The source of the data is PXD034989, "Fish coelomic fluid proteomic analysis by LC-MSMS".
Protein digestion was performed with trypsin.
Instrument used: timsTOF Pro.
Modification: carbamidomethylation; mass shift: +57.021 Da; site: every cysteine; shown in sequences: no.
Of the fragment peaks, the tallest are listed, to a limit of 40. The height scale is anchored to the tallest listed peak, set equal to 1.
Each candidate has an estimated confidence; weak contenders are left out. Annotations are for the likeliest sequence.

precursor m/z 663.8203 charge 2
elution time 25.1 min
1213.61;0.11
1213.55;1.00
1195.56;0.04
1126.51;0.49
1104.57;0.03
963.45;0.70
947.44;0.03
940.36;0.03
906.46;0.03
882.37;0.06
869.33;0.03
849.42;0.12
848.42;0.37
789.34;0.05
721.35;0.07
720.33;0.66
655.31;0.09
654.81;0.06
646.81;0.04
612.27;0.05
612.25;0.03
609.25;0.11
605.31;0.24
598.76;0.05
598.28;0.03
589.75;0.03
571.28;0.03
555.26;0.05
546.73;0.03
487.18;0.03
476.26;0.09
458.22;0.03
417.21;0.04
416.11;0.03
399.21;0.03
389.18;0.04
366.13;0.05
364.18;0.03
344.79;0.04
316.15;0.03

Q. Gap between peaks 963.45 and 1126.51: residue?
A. gap=163.06; residue=tyrosine (Y); residue mass=163.06

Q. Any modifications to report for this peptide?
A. No, nothing to report.

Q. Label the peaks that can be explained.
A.
364.18,b3
476.26,y4
598.28,y10-H2O^2+
598.76,y10-NH3^2+
605.31,y5
654.81,precursor-H2O^2+
655.31,precursor-NH3^2+
720.33,y6
848.42,y7
963.45,y8
1126.51,y9
1213.55,y10

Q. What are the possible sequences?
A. LSYDKDEMVAR
How sure: high

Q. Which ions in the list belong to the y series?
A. y4, y5, y6, y7, y8, y9 and y10.

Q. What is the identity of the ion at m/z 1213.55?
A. m/z 1213.55 is labelled y10, which refers to the last 10 residues (SYDKDEMVAR), charge 1+.

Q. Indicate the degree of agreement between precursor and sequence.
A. Theoretical m/z = 663.8216, thus error = -1.9 ppm.

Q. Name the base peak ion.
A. For m/z 1213.55, the assignment is y10: the last 10 residues (SYDKDEMVAR), charge 1+.